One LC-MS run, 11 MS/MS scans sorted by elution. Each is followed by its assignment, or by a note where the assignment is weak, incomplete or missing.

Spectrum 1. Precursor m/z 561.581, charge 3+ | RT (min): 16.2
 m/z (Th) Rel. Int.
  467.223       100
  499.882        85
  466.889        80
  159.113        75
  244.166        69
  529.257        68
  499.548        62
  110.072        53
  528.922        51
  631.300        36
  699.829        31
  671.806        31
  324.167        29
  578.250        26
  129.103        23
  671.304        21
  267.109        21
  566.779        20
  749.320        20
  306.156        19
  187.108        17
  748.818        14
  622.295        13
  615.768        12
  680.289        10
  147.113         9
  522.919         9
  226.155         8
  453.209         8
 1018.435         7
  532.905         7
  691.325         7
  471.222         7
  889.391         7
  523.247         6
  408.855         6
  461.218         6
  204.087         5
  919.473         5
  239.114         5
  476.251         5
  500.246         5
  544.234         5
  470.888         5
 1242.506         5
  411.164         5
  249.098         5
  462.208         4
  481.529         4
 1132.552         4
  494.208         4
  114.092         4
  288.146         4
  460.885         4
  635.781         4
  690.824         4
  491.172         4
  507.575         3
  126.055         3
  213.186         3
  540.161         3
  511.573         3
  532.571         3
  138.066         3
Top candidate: SVHESGQNNRYS(+79.97)PK
Probability correct: 0.99
Chemical formula: C66H104N23O27P; Protein match: Neurabin-1 (PPP1R9A, Q9ULJ8)
Identified fragments:
  147.113 y1+
  244.166 y2+
  411.164 y3+
  615.768 y10++
  680.289 y11++
  748.818 y12++
  499.548 y12+++
  532.571 y13+++
  187.108 b2+
  324.167 b3+
  453.209 b4+
  129.103 y1-H2O+
  226.155 y2-H2O+
  476.251 y4-H3PO4+
  1132.552 y10-H3PO4+
  566.779 y10-H3PO4++
  631.300 y11-H3PO4++
  699.829 y12-H3PO4++
  306.156 b3-H2O+
  671.304 b12-H3PO4++
  159.113 a2+
  528.922 p-H3PO4+++
  239.114 int. HE-CO
  249.098 int. HE-H2O
  267.109 int. HE
  110.072 immonium H
  499.882 y12+++ 13C
  529.257 p-H3PO4+++ 13C
  671.806 b12-H3PO4++ 13C
  749.320 y12++ 13C

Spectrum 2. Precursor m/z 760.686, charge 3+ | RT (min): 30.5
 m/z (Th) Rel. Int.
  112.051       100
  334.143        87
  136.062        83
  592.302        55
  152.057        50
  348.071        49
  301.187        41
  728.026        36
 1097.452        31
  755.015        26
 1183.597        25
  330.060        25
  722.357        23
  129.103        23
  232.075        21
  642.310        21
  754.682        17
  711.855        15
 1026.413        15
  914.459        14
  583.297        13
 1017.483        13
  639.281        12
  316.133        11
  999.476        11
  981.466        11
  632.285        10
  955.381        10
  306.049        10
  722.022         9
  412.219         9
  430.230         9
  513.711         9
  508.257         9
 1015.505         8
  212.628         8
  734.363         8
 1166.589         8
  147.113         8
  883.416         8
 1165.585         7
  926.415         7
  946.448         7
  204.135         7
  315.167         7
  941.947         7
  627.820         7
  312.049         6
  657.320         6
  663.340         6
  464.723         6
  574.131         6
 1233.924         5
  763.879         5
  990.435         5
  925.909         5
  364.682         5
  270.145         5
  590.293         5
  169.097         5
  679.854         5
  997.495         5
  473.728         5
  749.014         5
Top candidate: KGEGTTT(+79.97)AEAAPATGSKPDEPGK
Probability correct: 0.35
Runners-up: KGEGT(+79.97)TTAEAAPATGSKPDEPGK - 0.35; KGEGTT(+79.97)TAEAAPATGSKPDEPGK - 0.30
These differ only in where the modification sits.
Protein match: Neuromodulin (GAP43, P17677)
Identified fragments (top candidate):
  147.113 y1+
  204.135 y2+
  301.187 y3+
  430.230 y4+
  642.310 y6+
  914.459 y9+
  1015.505 y10+
  508.257 y10++
  1183.597 y12+
  592.302 y12++
  627.820 y13++
  663.340 y14++
  315.167 b3+
  955.381 b9+
  1026.413 b10+
  513.711 b10++
  1097.452 b11+
  925.909 b19++
  990.435 b20++
  129.103 y1-H2O+
  412.219 y4-H2O+
  997.495 y10-H2O+
  1165.585 y12-H2O+
  583.297 y12-H2O++
  169.097 b2-NH3+
  657.320 b7-H3PO4+
  364.682 b8-H3PO4++
  464.723 b10-H3PO4++
  999.476 b11-H3PO4+
  728.026 p-H3PO4+++
  754.682 p-H2O+++
  755.015 p-NH3+++
  270.145 int. PAT
  926.415 b19++ 13C
  1166.589 y12-H2O+ 13C

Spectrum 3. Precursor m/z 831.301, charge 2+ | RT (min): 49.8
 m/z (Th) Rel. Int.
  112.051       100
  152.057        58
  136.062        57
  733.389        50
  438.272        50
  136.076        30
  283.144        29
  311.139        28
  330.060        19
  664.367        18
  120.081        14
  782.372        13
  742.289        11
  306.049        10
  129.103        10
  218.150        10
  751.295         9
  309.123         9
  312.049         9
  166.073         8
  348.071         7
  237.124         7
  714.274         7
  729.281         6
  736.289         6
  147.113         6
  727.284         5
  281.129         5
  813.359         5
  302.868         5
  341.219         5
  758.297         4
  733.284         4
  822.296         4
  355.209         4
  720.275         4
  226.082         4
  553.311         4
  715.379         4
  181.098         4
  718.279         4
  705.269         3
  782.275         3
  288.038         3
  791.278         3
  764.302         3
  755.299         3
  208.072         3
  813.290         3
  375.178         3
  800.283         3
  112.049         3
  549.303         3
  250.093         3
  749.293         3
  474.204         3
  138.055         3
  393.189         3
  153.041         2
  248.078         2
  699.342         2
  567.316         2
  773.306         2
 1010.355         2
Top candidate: KSSMC(+57.02)S(+79.97)APSSSSS(+79.97)AK
Probability correct: 0.10
Runners-up: KS(+79.97)SMC(+57.02)S(+79.97)APSSSSSAK - 0.10; KSSMC(+57.02)S(+79.97)APSSSS(+79.97)SAK - 0.10; KSSMC(+57.02)S(+79.97)APSSS(+79.97)SSAK - 0.10
These differ only in where the modification sits.
Identified fragments (top candidate):
  147.113 y1+
  218.150 y2+
  733.284 y7+
  129.103 y1-H2O+
  813.290 y8-NH3+
  718.279 y14-H3PO4++
  822.296 p-H2O++

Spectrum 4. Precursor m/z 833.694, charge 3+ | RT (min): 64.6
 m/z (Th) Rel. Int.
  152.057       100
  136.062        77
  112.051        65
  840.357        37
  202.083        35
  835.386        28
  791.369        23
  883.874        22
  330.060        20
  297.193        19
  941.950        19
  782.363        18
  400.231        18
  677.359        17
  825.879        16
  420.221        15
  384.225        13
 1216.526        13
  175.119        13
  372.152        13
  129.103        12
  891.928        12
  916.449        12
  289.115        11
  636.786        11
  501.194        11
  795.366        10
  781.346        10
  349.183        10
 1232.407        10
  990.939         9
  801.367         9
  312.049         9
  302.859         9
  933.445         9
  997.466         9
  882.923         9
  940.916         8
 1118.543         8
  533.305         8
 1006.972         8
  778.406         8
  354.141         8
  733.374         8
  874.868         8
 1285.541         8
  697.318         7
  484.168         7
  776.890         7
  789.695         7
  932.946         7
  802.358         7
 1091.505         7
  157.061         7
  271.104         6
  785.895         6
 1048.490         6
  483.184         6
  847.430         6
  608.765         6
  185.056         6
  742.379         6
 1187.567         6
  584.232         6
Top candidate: SNSTETLSPAKS(+79.97)PSSS(+79.97)TGSIASSR
Probability correct: 0.70
Runners-up: SNSTETLSPAKS(+79.97)PSS(+79.97)STGSIASSR - 0.20; SNSTETLSPAKS(+79.97)PS(+79.97)SSTGSIASSR - 0.05
These differ only in where the modification sits.
Protein match: Disintegrin and metalloproteinase domain-containing protein 22 (ADAM22, Q9P0K1)
Identified fragments (top candidate):
  175.119 y1+
  349.183 y3+
  420.221 y4+
  533.305 y5+
  677.359 y7+
  778.406 y8+
  1216.526 y12+
  608.765 y12++
  840.357 y16++
  883.874 y17++
  990.939 y19++
  202.083 b2+
  289.115 b3+
  847.430 y9-H3PO4+
  1118.543 y12-H3PO4+
  1285.541 y13-H3PO4+
  791.369 y16-H3PO4++
  874.868 y17-H2O++
  941.950 y19-H3PO4++
  185.056 b2-NH3+
  271.104 b3-H2O+
  372.152 b4-H2O+
  501.194 b5-H2O+
  802.358 b8-H2O+
  297.193 int. PAK
  384.225 int. SPAK

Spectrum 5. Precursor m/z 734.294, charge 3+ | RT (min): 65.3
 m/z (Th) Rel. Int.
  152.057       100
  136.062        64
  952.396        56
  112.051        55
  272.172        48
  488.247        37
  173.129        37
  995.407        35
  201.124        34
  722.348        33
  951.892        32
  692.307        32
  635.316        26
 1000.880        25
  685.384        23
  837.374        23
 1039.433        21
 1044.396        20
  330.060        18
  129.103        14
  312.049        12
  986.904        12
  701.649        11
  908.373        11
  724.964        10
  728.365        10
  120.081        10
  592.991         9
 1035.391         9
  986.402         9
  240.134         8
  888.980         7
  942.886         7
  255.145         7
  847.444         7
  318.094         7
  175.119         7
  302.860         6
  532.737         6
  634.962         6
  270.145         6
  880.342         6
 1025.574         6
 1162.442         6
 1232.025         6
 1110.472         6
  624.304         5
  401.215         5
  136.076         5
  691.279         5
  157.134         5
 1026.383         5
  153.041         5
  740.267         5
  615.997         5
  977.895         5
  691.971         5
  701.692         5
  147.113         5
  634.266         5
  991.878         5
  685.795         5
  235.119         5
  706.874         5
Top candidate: LSSSDRYS(+79.97)DASDDSFSEPR
Probability correct: 0.70
Runners-up: LSSS(+79.97)DRYSDASDDSFSEPR - 0.25
These differ only in where the modification sits.
Protein match: CTP synthase 2 (CTPS2, Q9NRF8)
Identified fragments (top candidate):
  175.119 y1+
  272.172 y2+
  401.215 y3+
  488.247 y4+
  635.316 y5+
  722.348 y6+
  837.374 y7+
  952.396 y8+
  1039.433 y9+
  1110.472 y10+
  1000.880 y17++
  1044.396 y18++
  201.124 b2+
  1162.442 b10+
  740.267 b13++
  255.145 y2-NH3+
  908.373 y16-H3PO4++
  951.892 y17-H3PO4++
  991.878 y17-H2O++
  995.407 y18-H3PO4++
  1035.391 y18-H2O++
  270.145 b3-H2O+
  532.737 b10-H3PO4++
  691.279 b13-H3PO4++
  173.129 a2+
  318.094 int. SDD
  120.081 immonium F
  136.076 immonium Y

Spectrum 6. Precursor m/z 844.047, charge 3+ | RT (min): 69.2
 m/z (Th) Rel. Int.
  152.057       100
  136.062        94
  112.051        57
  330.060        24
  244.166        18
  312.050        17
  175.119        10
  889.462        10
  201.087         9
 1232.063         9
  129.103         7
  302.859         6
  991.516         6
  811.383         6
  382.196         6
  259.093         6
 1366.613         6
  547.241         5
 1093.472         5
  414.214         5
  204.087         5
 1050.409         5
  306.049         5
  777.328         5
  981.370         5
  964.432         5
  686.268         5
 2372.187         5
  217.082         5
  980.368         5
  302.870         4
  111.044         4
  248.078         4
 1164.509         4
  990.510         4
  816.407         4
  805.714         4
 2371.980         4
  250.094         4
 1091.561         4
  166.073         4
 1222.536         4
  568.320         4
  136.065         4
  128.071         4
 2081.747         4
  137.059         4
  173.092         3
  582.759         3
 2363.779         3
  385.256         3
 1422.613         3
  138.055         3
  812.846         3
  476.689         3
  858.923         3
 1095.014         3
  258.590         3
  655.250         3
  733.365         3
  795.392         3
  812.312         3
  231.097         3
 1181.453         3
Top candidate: RFPSTGSC(+57.02)AEAGGGSNSLQNS(+79.97)PIR
Probability correct: 0.90
Chemical formula: C99H161N34O40PS; Protein match: FERM domain-containing protein 4A (FRMD4A, Q9P2Q2)
Identified fragments:
  175.119 y1+
  385.256 y3+
  1366.613 y13+
  733.365 b7+
  964.432 b9+
  1093.472 b10+
  547.241 b10++
  1164.509 b11+
  582.759 b11++
  1422.613 b15+
  568.320 y5-H3PO4+
  777.328 y6-NH3+
  811.383 p-H3PO4+++

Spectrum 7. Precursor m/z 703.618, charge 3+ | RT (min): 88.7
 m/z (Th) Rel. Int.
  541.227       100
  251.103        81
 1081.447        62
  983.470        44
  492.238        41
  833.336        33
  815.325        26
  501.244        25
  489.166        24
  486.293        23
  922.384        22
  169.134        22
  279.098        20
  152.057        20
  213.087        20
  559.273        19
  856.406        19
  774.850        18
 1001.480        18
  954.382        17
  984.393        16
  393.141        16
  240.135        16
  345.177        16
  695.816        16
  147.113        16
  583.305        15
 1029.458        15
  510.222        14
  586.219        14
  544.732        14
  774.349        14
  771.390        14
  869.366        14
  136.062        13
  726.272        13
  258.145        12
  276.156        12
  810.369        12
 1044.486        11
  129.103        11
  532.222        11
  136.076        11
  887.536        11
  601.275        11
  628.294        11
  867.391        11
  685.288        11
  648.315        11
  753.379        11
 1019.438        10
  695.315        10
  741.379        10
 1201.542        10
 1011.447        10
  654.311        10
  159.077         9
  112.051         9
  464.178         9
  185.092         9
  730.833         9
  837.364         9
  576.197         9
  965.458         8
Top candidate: DYNASASTIS(+79.97)PPSSMEEDK
Probability correct: 0.99
Chemical formula: C83H130N21O39PS; Protein match: Microtubule-associated protein 1B (MAP1B, P46821)
Identified fragments:
  147.113 y1+
  922.384 y8+
  1019.438 y9+
  510.222 y9++
  279.098 b2+
  393.141 b3+
  464.178 b4+
  129.103 y1-H2O+
  544.732 y10-H3PO4++
  1201.542 y11-H3PO4+
  601.275 y11-H3PO4++
  695.315 y13-H3PO4++
  730.833 y14-H3PO4++
  774.349 y15-H3PO4++
  251.103 a2+
  136.076 immonium Y
  695.816 y13-H3PO4++ 13C
  774.850 y15-H3PO4++ 13C

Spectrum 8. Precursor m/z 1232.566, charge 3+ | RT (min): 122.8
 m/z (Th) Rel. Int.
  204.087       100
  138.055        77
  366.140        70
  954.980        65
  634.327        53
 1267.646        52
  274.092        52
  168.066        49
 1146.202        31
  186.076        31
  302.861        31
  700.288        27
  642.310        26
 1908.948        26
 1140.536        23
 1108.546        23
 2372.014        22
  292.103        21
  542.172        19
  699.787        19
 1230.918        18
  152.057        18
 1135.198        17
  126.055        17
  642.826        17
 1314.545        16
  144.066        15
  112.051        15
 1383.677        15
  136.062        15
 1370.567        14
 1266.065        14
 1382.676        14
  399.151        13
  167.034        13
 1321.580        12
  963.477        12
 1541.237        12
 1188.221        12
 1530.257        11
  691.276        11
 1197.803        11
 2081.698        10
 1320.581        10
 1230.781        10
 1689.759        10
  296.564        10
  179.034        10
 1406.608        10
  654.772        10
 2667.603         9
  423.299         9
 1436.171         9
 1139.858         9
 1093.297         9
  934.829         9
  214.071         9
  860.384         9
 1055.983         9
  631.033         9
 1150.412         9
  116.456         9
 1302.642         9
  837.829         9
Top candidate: M(+15.99)EPPS(+79.97)PTQEGGPGQNALPSTQLDPGGALMAHESGLK
Probability correct: 0.50
Runners-up: M(+15.99)EPPSPT(+79.97)QEGGPGQNALPSTQLDPGGALMAHESGLK - 0.05
These differ only in where the modification sits.
Identified fragments (top candidate):
  1267.646 y13+
  634.327 y13++
  1382.676 y14+
  1908.948 y19+
  954.980 y19++
  1140.536 y34+++
  1150.412 b10+
  1689.759 b17-H3PO4+
  1383.677 y14+ 13C

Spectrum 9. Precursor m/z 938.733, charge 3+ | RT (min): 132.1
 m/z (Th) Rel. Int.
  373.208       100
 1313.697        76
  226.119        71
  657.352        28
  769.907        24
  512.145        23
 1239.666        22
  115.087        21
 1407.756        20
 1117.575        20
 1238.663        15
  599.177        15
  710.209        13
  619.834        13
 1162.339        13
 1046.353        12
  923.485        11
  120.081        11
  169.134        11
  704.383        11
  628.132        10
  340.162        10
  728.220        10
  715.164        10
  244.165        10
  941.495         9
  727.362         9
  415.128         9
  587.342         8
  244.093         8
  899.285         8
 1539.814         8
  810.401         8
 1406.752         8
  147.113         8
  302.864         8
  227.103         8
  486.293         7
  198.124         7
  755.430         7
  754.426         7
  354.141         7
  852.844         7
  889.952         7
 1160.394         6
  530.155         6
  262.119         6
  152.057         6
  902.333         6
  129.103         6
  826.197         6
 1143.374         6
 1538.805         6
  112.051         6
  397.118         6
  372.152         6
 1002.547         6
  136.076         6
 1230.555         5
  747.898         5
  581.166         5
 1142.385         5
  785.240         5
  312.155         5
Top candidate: (-17.03)-QSS(+79.97)M(+15.99)DSEGNFNPQPVDTSNITIPEK
Probability correct: 0.50
Runners-up: (-17.03)-QS(+79.97)SM(+15.99)DSEGNFNPQPVDTSNITIPEK - 0.45
These differ only in where the modification sits.
Protein match: Ryanodine receptor 2 (RYR2, Q92736)
Identified fragments (top candidate):
  147.113 y1+
  373.208 y3+
  486.293 y4+
  587.342 y5+
  1002.547 y9+
  1117.575 y10+
  1313.697 y12+
  657.352 y12++
  1538.805 y14+
  769.907 y14++
  628.132 b5+
  715.164 b6+
  1162.339 b10+
  129.103 y1-H2O+
  415.128 b4-H3PO4+
  530.155 b5-H3PO4+
  826.197 b7-H2O+
  198.124 int. PQ-CO
  226.119 int. PQ
  227.103 int. PE
  262.119 int. NF
  312.155 int. PVD
  340.162 int. NPQ
  120.081 immonium F
  1539.814 y14+ 13C

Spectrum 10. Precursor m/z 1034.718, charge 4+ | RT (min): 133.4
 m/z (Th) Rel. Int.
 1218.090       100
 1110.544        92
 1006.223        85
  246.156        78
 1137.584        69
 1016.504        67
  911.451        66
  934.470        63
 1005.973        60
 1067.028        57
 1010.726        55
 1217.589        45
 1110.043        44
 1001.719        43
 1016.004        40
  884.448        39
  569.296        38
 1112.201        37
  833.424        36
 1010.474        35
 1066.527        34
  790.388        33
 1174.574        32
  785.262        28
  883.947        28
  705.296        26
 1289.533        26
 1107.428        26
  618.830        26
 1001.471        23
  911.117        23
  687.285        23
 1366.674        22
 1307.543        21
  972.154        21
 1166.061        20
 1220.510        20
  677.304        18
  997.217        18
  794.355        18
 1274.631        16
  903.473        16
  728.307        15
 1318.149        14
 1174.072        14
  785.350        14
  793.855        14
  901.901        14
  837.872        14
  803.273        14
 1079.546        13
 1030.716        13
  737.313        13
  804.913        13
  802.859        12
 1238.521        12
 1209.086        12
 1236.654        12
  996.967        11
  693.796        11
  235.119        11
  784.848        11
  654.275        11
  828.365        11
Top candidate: EPS(+79.97)GNHTPPQLS(+79.97)PSLSQSTYTTGGSLDVPHIIMQGDAR
Probability correct: 0.60
Runners-up: EPSGNHT(+79.97)PPQLS(+79.97)PSLSQSTYTTGGSLDVPHIIMQGDAR - 0.20; EPS(+79.97)GNHT(+79.97)PPQLSPSLSQSTYTTGGSLDVPHIIMQGDAR - 0.05
These differ only in where the modification sits.
Protein match: Ankyrin repeat and sterile alpha motif domain-containing protein 1B (ANKS1B, Q7Z6G8)
Identified fragments (top candidate):
  246.156 y2+
  677.304 y6+
  790.388 y7+
  903.473 y8+
  1137.584 y10+
  569.296 y10++
  1236.654 y11+
  618.830 y11++
  804.913 y15++
  833.424 y16++
  883.947 y17++
  934.470 y18++
  1016.004 y19++
  1066.527 y20++
  1110.043 y21++
  1174.072 y22++
  1217.589 y23++
  911.117 y26+++
  803.273 b7+
  1238.521 b11+
  705.296 b7-H3PO4+
  785.262 b7-H2O+
  1107.428 b10-H2O+
  1220.510 b11-H2O+
  1307.543 b12-H3PO4+
  654.275 b12-H3PO4++
  802.859 b15-H3PO4++
  235.119 int. PH
  884.448 y17++ 13C
  911.451 y26+++ 13C
  1016.504 y19++ 13C
  1067.028 y20++ 13C
  1110.544 y21++ 13C
  1174.574 y22++ 13C
  1218.090 y23++ 13C

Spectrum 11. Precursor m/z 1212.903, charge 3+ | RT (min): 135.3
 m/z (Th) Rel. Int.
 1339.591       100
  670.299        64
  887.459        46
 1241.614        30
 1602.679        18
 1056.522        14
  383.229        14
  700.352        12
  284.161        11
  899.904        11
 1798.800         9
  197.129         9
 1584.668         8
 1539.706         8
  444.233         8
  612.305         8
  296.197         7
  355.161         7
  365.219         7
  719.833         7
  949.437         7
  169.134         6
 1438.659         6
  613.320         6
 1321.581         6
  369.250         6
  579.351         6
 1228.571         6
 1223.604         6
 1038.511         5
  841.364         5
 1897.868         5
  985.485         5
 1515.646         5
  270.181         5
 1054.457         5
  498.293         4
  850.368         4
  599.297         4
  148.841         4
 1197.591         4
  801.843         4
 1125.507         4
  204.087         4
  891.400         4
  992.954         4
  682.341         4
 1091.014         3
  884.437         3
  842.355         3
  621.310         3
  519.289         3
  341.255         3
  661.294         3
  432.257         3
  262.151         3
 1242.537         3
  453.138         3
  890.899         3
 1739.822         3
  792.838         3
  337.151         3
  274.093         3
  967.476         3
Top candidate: VGLVEDSPSTAGDGDDSPVVSLTVPSTS(+79.97)PPSSSGLSR
Probability correct: 0.55
Runners-up: VGLVEDSPSTAGDGDDSPVVSLTVPS(+79.97)TSPPSSSGLSR - 0.40
These differ only in where the modification sits.
Protein match: Phosphofurin acidic cluster sorting protein 1 (PACS1, Q6VY07)
Identified fragments (top candidate):
  262.151 y2+
  432.257 y4+
  519.289 y5+
  887.459 y9+
  444.233 y9++
  1054.457 y10+
  1242.537 y12+
  1339.591 y13+
  670.299 y13++
  1438.659 y14+
  719.833 y14++
  1539.706 y15+
  1739.822 y17+
  270.181 b3+
  369.250 b4+
  498.293 b5+
  613.320 b6+
  700.352 b7+
  884.437 b9+
  985.485 b10+
  1056.522 b11+
  1228.571 b13+
  1515.646 b16+
  1602.679 b17+
  1798.800 b19+
  1897.868 b20+
  1241.614 y13-H3PO4+
  1321.581 y13-H2O+
  621.310 y13-H3PO4++
  661.294 y13-H2O++
  682.341 b7-H2O+
  967.476 b10-H2O+
  1038.511 b11-H2O+
  1584.668 b17-H2O+
  341.255 a4+
  169.134 int. PV-CO
  197.129 int. PV
  284.161 int. SPV
  296.197 int. PVV
  383.229 int. SPVV
  453.138 int. PSTS(+79.97)

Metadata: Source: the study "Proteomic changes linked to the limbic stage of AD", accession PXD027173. This sample is of Homo sapiens origin. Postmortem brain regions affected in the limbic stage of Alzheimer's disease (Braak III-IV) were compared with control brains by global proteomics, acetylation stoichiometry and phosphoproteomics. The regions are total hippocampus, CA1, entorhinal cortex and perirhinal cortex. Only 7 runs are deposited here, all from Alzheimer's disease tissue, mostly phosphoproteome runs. Sample conditions: material: brain tissue, entorhinal cortex; clinical group: Alzheimer's disease (Braak stage III-IV); extract: Fe(III)-IMAC phosphopeptide enrichment. Proteins were subjected to digestion with trypsin. The instrument in this experiment was Q Exactive HF; ions were fragmented by HCD.